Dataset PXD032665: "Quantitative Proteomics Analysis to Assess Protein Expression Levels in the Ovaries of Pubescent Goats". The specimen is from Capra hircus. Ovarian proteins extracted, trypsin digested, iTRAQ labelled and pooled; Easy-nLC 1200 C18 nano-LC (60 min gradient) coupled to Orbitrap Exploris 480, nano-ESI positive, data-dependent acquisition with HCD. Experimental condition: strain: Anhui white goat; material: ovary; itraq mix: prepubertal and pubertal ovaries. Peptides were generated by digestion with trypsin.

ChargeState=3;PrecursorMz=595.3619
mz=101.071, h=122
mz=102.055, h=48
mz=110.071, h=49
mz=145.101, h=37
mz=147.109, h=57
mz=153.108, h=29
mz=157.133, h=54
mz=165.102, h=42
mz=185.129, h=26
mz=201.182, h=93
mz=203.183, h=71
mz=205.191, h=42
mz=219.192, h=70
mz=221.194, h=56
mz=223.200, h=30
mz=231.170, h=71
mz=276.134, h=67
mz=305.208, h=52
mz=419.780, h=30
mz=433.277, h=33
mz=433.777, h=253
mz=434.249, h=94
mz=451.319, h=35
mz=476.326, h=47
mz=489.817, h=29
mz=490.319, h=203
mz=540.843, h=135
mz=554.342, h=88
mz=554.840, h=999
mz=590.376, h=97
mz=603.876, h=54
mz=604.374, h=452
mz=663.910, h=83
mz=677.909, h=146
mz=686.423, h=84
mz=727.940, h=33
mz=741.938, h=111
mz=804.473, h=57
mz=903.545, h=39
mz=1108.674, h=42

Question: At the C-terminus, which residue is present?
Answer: Valine, i.e. V.

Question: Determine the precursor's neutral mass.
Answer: 1783.064 Da, calculated as (m/z − 1.00728) × 3.

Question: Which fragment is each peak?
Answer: [(101.07, "imm. Q"), (102.06, "imm. E"), (231.17, "y2"), (276.13, "internal FQ"), (305.21, "whole tag"), (433.78, "b2^2"), (434.25, "b1"), (490.32, "b3^2"), (554.84, "b4^2"), (604.37, "b5^2"), (677.91, "b6^2"), (741.94, "b7^2"), (1108.67, "b4")]

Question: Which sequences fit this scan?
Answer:
#1 [+304.2054]-EK[+304.2054]LEVFQALV - almost certain

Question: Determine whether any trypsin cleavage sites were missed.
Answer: 1, C-terminal to K2.